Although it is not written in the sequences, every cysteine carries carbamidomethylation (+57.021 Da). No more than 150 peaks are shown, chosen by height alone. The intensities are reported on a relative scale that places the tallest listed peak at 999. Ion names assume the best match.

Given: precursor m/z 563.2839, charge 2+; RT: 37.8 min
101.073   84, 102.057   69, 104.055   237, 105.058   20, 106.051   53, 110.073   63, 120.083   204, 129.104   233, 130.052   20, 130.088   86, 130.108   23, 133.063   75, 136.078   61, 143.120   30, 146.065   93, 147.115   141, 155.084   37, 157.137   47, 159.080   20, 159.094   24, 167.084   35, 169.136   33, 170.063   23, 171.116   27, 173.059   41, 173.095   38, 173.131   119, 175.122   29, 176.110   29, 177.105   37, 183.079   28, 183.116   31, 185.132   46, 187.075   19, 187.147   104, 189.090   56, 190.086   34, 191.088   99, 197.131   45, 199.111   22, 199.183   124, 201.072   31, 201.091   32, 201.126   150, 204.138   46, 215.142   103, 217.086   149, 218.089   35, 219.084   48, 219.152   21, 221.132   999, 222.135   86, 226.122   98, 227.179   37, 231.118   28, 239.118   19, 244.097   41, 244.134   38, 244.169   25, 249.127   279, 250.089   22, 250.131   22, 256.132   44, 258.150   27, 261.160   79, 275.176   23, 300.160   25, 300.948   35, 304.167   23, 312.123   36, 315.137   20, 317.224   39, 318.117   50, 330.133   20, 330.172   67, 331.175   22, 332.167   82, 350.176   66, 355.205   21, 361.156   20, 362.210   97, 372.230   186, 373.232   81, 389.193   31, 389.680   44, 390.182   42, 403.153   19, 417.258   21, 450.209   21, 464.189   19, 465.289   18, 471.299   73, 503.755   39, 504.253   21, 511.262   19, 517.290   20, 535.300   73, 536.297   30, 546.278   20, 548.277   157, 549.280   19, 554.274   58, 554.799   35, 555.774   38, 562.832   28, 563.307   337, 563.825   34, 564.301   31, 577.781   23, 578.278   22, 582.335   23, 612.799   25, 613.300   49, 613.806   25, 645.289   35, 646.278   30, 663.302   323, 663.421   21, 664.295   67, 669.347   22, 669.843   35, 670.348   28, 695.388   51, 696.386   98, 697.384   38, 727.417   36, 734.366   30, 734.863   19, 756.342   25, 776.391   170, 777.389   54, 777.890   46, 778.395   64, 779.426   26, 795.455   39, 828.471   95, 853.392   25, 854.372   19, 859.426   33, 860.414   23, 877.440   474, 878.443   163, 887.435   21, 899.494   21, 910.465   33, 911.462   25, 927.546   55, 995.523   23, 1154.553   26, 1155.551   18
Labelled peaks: {"147.12": "y1", "261.16": "y2", "362.21": "y3", "548.28": "y5", "663.30": "y6", "776.39": "y7", "877.44": "y8", "249.13": "b2", "350.18": "b3", "129.10": "y1-H2O", "130.09": "y1-NH3", "244.13": "y2-NH3", "645.29": "y6-H2O", "646.28": "y6-NH3", "859.43": "y8-H2O", "860.41": "y8-NH3", "503.76": "y9-H2O^2", "231.12": "b2-H2O", "332.17": "b3-H2O", "221.13": "a2", "554.27": "precursor-H2O^2", "159.08": "GE-CO internal", "173.06": "N(+0.98)G internal", "187.08": "GE internal", "187.15": "TI-CO internal", "197.13": "TI-H2O internal", "215.14": "TI internal", "330.17": "TIN(+0.98) internal", "403.15": "N(+0.98)GET internal", "102.06": "Imm-E", "120.08": "Imm-F", "130.11": "y1-H2O isotope", "222.14": "a2 isotope", "250.13": "b2 isotope", "331.18": "TIN(+0.98) internal isotope", "504.25": "y9-H2O^2 isotope", "549.28": "y5 isotope", "777.39": "y7 isotope", "878.44": "y8 isotope"}
Rank 1: TFTIN(+0.98)GETNK [99%]
Mods: deamidation on N5
Precursor mass error: +16.2 ppm
Share of listed intensity explained: 47%
Bond coverage: 7 of 9
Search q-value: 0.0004
Protein: Phage tail protein (CNY62_02440, A0A1D2K9D6)
Position in protein: 23-32
Order not shown by the fragments: T1-F2, G6-E7

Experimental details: Recorded for this sample: material: bacterial cells; medium: meat simulation medium; time: exponential growth phase. Protease: trypsin. The instrument was Q Exactive HF-X, and the fragmentation method was HCD.